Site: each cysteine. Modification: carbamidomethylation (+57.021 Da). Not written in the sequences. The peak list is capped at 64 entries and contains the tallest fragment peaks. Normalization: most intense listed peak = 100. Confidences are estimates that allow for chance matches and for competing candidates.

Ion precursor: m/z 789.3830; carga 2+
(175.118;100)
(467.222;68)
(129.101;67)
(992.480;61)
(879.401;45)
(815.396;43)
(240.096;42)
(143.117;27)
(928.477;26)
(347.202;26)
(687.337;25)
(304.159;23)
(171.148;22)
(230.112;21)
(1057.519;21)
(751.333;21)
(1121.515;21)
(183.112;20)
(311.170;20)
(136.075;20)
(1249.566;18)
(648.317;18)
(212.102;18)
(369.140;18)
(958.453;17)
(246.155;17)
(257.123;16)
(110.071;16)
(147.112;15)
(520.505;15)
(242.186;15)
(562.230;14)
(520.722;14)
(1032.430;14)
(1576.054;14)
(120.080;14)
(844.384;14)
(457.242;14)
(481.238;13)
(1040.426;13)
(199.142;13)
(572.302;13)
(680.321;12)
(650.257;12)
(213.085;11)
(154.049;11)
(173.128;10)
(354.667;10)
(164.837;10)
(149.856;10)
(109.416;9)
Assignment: VTQQELQDM(ox)AATAR
Posterior probability: 99%
Calculated mass: 1576.7515 Da; Precursor error: -0.0 ppm; Share of listed intensity explained: 44%; Species: Phaeodactylum tricornutum; Measured neutral mass: 1576.751 Da; Order not fixed by the main ion series: V1-Q3, D8-A11
Ion assignments:
a2: 173.13
y1: 175.12
b2-H2O: 183.11
y2: 246.16
b3-H2O: 311.17
y3: 347.20
b4: 457.24
y12-H2O++: 680.32
y7-CH4SO: 687.34
y7: 751.33
y8-CH4SO: 815.40
y8: 879.40
y9-CH4SO: 928.48
y9: 992.48
y10-CH4SO: 1057.52
y10: 1121.52
y11: 1249.57

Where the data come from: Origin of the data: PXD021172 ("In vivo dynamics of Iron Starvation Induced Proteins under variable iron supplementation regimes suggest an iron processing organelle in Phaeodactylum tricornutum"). Species of origin: Phaeodactylum tricornutum. Sample conditions: material: cells. The digestion used trypsin. These spectra were measured on Q Exactive Plus.